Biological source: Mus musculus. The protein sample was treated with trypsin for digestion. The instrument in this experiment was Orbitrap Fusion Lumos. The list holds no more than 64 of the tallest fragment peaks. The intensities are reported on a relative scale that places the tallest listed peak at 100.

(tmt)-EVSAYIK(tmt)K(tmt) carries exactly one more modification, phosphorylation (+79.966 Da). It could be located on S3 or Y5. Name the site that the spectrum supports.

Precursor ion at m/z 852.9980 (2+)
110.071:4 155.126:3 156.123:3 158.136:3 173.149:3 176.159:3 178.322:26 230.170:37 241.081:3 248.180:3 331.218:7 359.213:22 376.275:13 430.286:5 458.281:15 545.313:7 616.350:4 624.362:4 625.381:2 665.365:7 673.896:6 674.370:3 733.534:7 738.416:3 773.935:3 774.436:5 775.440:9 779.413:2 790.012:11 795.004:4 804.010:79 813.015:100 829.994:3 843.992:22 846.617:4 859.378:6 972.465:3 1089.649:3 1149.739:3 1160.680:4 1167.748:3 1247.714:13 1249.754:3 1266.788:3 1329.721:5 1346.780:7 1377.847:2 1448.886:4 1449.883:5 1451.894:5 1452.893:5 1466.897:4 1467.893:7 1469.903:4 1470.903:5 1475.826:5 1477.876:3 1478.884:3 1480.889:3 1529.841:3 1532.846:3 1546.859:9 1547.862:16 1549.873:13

The site turns out to be Y5: (tmt)-EVSAY(ph)IK(tmt)K(tmt). What is seen for b3 at 545.313, b4 at 616.350 and y5 at 1160.680 fits Y5 and does not fit S3.

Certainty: firm
Annotation:
230.170: cleaved tag
331.218: a1
359.213: b1
376.275: y1
430.286: a2
458.281: b2
545.313: b3
616.350: b4
624.362: y6^2
665.365: b7^2
673.896: y7^2
733.534: y2
804.010: parent-H3PO4^2
843.992: parent-H2O^2
846.617: y3
859.378: b5
972.465: b6
1089.649: y4
1160.680: y5
1247.714: y6
1329.721: b7
1346.780: y7